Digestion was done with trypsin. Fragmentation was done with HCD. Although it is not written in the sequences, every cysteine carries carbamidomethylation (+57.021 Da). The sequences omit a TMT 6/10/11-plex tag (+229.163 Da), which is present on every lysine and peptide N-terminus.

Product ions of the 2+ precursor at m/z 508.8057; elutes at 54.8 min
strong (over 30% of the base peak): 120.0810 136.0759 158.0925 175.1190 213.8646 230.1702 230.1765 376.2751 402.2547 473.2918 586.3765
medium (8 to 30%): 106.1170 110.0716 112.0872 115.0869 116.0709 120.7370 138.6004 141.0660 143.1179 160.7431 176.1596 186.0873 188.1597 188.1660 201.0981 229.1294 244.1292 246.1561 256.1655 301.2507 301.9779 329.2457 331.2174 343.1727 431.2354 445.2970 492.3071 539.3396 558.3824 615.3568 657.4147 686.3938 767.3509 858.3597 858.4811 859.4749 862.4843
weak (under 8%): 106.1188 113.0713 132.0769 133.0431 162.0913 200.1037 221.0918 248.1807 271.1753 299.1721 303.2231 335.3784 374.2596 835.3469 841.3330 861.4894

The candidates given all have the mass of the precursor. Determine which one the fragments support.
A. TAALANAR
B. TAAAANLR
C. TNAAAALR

Candidate A.

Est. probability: 99%
Assignments:
112.0872: immonium R-17
158.0925: y_1-17
175.1190: y_1
229.1294: y_2-17
230.1702: intact tag
246.1561: y_2
256.1655: internal AAL
299.1721: internal LAN
303.2231: a_1
331.2174: b_1
343.1727: y_3-17
374.2596: a_2
402.2547: b_2
431.2354: y_4
445.2970: a_3
473.2918: b_3
558.3824: a_4
586.3765: b_4
615.3568: y_6
657.4147: b_5
686.3938: y_7